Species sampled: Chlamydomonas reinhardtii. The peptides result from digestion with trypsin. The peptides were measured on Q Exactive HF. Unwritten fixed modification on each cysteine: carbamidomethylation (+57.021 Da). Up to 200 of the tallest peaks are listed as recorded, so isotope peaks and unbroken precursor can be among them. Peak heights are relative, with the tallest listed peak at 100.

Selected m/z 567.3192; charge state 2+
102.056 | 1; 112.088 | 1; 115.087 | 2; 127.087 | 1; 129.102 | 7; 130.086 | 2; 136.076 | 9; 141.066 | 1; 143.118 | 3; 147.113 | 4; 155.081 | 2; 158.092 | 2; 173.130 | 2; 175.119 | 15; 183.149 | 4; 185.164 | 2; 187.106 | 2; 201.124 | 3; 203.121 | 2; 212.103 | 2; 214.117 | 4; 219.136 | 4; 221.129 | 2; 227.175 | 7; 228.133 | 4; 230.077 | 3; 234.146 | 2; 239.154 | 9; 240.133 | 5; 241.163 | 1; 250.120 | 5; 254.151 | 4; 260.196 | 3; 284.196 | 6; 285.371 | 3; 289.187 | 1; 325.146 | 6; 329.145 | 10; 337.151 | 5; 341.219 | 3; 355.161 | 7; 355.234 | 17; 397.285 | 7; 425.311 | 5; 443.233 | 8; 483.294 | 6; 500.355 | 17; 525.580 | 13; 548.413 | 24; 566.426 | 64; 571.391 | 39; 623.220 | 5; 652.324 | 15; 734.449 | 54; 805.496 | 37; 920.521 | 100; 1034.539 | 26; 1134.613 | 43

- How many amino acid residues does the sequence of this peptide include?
  It has 10 residues.

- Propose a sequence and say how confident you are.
  VNDAYAVLLR (0.99)

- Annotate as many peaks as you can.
  920.521 (y(8)), 734.449 (y(6)), 571.391 (y(5)), 805.496 (y(7)), 500.355 (y(4)), 175.119 (y(1)), 329.145 (b(3)), 136.076 (immonium Y), 227.175 (internal LL), 284.196 (internal AVL), 214.117 (b(2)), 230.077 (internal ND), 158.092 (y(1)-NH3), 112.088 (immonium R-NH3)